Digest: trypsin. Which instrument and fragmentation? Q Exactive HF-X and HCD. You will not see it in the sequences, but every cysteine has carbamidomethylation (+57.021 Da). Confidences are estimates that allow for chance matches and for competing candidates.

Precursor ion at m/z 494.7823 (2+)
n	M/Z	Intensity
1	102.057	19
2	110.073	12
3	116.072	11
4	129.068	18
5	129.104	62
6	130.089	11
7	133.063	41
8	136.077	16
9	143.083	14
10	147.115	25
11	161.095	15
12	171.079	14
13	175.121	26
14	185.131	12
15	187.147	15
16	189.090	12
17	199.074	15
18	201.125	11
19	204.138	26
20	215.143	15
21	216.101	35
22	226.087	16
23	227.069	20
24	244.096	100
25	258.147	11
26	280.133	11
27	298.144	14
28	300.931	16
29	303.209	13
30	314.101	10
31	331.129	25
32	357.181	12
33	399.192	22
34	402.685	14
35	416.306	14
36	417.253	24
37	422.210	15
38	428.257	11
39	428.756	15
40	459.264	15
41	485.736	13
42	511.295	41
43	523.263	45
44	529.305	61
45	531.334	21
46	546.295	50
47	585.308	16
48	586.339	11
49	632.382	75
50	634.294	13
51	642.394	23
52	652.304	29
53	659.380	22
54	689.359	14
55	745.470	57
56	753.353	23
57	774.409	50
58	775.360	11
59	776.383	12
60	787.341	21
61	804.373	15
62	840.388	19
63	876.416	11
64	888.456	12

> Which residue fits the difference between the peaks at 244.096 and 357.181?
Peak-to-peak difference 113.085; matches leucine or isoleucine (L/I), residue mass 113.084.

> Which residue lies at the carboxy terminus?
R (arginine).

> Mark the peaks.
175.121: y1; 216.101: a2; 226.087: b2-H2O; 227.069: b2-NH3; 244.096: b2; 357.181: b3; 416.306: y3; 428.257: y7-H2O++; 428.756: y7-NH3++; 531.334: y4; 632.382: y5; 745.470: y6

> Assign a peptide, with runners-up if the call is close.
DQITDIKR (prob. 99%)
Probably co-isolated: TNDIENVGK, charge 2, m/z 495.26; its peaks: 147.115: y1; 204.138: y2; 303.209: y3; 331.129: b3; 417.253: y4; 546.295: y5; 659.380: y6; 774.409: y7; 888.456: y8